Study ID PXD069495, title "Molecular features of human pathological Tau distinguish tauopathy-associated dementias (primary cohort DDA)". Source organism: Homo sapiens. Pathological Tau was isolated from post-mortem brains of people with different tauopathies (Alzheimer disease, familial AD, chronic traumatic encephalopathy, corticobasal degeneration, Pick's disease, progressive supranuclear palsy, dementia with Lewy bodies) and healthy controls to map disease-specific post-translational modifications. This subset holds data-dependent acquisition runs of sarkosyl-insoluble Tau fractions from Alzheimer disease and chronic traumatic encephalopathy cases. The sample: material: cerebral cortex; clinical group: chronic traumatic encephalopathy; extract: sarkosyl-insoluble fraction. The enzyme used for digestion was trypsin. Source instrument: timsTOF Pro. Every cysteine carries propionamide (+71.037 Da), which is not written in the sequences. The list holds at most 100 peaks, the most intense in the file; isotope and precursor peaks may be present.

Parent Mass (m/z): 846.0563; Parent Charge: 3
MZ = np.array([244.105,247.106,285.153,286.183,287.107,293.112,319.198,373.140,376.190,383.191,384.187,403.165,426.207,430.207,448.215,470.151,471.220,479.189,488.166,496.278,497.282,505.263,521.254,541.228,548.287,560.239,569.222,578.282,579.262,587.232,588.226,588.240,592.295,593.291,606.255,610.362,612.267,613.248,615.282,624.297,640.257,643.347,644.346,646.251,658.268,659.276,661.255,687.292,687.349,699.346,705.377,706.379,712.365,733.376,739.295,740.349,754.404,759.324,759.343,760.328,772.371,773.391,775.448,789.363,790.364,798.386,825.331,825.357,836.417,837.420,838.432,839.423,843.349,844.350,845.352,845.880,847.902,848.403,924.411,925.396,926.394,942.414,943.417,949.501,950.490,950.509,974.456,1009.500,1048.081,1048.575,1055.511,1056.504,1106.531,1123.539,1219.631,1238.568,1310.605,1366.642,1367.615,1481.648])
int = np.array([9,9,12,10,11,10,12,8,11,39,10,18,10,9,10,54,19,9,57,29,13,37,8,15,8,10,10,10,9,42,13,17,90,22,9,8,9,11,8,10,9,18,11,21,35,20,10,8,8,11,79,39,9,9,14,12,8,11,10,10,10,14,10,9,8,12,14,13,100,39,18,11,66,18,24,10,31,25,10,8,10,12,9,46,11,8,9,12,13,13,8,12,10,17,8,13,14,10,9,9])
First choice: [Formyl]-AEGSDVANAVLDGADCIMLSGETAK (85%)
Elemental formula: C103H170N28O42S2; Precursor error: +0.1 ppm; Share of listed intensity explained: 54%; Bonds covered: 16 of 24; Organism: Homo sapiens; Observed mass: 2535.147 Da
Ion assignments: 285.153 int(VAN), 319.198 y3, 373.140 b4, 403.165 int(DCI), 470.151 b5-H2O, 488.166 b5, 505.263 y5, 569.222 b6-H2O, 587.232 b6, 588.240 b6 isotope, 592.295 y6, 640.257 b7-H2O, 658.268 b7, 659.276 b7 isotope, 705.377 y7, 706.379 y7 isotope, 789.363 y15-NH3++, 825.331 b9-H2O, 836.417 y8, 837.420 y8 isotope, 843.349 b9, 844.350 b9 isotope, 924.411 b10-H2O, 925.396 b10-NH3, 926.394 b10-NH3 isotope, 942.414 b10, 943.417 b10 isotope, 949.501 y9, 950.509 y9 isotope, 1055.511 b11, 1106.531 y10-NH3, 1123.539 y10, 1238.568 y11, 1366.642 y13, 1481.648 y14